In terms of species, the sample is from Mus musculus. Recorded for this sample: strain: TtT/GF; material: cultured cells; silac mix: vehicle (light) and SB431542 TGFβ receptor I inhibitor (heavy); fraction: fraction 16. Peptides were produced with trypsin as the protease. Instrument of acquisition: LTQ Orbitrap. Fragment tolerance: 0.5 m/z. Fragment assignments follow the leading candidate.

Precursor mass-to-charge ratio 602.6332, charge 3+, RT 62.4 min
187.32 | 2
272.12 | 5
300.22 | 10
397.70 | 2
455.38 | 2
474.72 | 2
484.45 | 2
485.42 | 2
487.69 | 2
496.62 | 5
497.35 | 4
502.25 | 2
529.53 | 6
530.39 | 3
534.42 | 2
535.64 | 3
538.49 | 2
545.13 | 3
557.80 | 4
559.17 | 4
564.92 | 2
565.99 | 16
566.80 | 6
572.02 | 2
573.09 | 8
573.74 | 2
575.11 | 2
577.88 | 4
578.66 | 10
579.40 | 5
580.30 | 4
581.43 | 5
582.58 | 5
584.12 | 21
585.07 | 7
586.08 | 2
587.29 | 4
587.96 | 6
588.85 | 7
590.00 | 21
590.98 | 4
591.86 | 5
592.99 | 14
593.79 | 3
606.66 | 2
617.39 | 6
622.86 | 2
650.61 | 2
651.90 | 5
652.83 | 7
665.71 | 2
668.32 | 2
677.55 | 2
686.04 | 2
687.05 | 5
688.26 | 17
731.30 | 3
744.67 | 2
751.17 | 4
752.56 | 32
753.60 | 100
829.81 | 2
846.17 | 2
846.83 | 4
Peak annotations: [(753.60, "y14^2"), (688.26, "y13^2"), (300.22, "b2"), (652.83, "y12^2"), (731.30, "y7"), (502.25, "b4")]
Interpretation: LWMAAMQQDPVASSHK(+6) - very strong
Mods: a heavy SILAC label on K16
Molecular formula: C72[13C]6H122N22O23S2
Mass error: +4.5 ppm
Intensity explained: 32%
Bonds covered: 4 of 15
Taxon: Mus musculus
Neutral mass: 1804.878 Da